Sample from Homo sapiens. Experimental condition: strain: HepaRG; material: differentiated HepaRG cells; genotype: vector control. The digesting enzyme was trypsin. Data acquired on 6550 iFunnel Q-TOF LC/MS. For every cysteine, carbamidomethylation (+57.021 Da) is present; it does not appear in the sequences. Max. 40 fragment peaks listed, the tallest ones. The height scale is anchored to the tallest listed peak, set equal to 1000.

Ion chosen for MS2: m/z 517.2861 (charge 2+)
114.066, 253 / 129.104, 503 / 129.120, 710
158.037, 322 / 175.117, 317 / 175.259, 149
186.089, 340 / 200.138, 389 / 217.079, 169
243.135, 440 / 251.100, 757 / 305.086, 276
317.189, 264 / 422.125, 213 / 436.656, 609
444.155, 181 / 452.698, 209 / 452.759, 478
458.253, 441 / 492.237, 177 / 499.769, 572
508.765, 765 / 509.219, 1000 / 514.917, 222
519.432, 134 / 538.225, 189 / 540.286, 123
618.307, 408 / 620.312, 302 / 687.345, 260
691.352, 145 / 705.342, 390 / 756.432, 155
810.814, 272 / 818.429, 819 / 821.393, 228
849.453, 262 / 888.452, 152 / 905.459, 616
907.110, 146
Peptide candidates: {"KSLESINSR": "99%"}
Theoretical neutral mass: 1032.5564 Da | Share of listed intensity explained: 23% | Bond coverage: 5 of 8 | From protein: Large ribosomal subunit protein eL30 (RPL30, P62888) | Residues: 9-17 | Protein's organism: Homo sapiens
Fragment annotation:
175.117	y1
458.253	b4
508.765	precursor-NH3^2
705.342	y6
818.429	y7
905.459	y8